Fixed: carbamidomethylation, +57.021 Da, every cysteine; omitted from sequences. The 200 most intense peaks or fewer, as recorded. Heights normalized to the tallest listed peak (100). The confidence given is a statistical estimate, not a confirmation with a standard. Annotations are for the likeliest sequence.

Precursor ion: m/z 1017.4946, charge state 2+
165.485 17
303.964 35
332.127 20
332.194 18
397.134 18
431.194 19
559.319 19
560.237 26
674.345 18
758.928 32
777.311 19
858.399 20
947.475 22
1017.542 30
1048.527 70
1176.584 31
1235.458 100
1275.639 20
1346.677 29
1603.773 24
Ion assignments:
ion	m/z
y3	332.194
y5	559.319
y6	674.345
y9	947.475
y10	1048.527
y11	1176.584
y12	1275.639
y13	1346.677
y15	1603.773
b3	332.127
b4	431.194
b5	560.237
b8	858.399
Plausible peptides: {"SPM[Oxidation]VEQAVQTSSVDNLNAK": "99%"}
Mods: oxidation on M3 | Formula: C83H140N24O33S | Monoisotopic mass: 2032.9735 Da | Explained intensity: 57% | Backbone bonds with an ion: 11 of 18 | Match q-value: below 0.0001 | Observed mass: 2032.975 Da | Residues the ladder does not order: S1-M3, S11-V13, N15-L16, N17-K19

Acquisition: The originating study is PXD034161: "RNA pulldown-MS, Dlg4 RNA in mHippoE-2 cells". Material from Mus musculus was analysed. Recorded for this sample: strain: mHippoE-2; material: hippocampal cell line lysate; extract: RNA pulldown, streptavidin-agarose, biotin elution. The peptides result from digestion with trypsin. The instrument used was Q Exactive HF.